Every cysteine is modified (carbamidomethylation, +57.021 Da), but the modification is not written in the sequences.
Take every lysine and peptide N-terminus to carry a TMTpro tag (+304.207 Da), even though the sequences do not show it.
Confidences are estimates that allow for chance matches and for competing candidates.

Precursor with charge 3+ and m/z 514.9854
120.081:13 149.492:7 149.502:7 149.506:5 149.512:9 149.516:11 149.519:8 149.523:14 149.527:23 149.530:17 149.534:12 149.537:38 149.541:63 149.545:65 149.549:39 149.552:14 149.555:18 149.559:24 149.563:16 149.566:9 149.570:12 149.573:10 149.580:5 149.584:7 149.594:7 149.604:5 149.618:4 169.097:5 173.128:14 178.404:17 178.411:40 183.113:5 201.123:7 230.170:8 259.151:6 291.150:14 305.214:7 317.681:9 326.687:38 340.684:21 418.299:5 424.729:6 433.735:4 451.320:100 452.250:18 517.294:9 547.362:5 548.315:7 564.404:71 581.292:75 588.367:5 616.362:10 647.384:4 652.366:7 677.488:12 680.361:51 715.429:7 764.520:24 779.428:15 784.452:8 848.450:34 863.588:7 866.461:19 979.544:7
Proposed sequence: M(+15.99)LDSVLLK
ID confidence: likely, 75%
Close rivals: M(+15.99)LDVSLLK, long shot, 25%
Two adjacent residues could be the other way round.
Precursor neutral mass: 1541.934 Da
Peaks accounted for for the first candidate:
- 451.320: y1
- 564.404: y2
- 680.361: b3
- 848.450: b5-H2O
- 866.461: b5
- 452.250: b1
- 677.488: y3
- 616.362: b3-CH4SO
- 979.544: b6
- 305.214: whole tag
- 863.588: y5
- 652.366: a3

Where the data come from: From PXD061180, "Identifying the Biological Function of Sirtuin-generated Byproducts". This sample is of Homo sapiens origin. Sample details: strain: HCT116; material: cell lysate; extract: soluble fraction after 48-58 °C heat gradient; multiplexed treatments: water control, O-acetyl-ADP-ribose, ADP-ribose, nicotinamide, NAD, AMP (1 mM each). Digestion protease: trypsin. MS instrument: Orbitrap Fusion Lumos | fragmentation: HCD.